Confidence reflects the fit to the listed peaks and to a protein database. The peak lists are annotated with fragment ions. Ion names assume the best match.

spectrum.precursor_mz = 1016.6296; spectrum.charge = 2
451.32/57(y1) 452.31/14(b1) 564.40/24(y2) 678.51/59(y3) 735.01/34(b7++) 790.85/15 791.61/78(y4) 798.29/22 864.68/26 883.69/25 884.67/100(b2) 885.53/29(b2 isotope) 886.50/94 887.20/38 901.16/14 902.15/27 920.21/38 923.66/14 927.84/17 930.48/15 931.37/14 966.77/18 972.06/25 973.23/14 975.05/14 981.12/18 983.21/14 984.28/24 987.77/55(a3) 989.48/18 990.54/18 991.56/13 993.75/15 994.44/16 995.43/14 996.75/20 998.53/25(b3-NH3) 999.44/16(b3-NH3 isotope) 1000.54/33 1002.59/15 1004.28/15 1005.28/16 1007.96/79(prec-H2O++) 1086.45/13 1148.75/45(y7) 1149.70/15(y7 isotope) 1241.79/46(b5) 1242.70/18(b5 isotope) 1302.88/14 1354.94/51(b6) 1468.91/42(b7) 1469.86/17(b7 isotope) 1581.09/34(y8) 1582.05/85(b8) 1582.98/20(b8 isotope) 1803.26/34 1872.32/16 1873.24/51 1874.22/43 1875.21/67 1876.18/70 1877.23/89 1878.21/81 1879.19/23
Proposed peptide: [+304.2071]-FK[+304.2071]MPEINIK[+304.2071] (confidence 0.99)
Modifications: a TMTpro tag on the N-terminus, a TMTpro tag on K2 and a TMTpro tag on K9
Molecular formula: C76[13C]21H161N15[15N]6O22S
Monoisotopic mass: 2031.2372 Da
Intensity explained: 44%
Bonds covered: 6 of 8
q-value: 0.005
Source protein: Neuroblast differentiation-associated protein AHNAK (AHNAK, Q09666)
Residues: 4837-4845
Species: Homo sapiens
Neutral mass: 2031.245 Da
Stretches of unproven order: M3-E5

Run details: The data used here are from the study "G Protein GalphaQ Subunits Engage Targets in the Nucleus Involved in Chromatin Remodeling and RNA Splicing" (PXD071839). The sample material stems from Homo sapiens. Sample details: strain: HEK293A; material: cells; extract: streptavidin pulldown of biotinylated proteins; multiplexed conditions: Galphaq(Q209L)-TurboID, Galphaq(wild type)-TurboID, TurboID-CaaX control. Digestion enzyme: trypsin. Recorded with CID fragmentation (instrument: Orbitrap Fusion). Fragment tolerance: 0.5 m/z.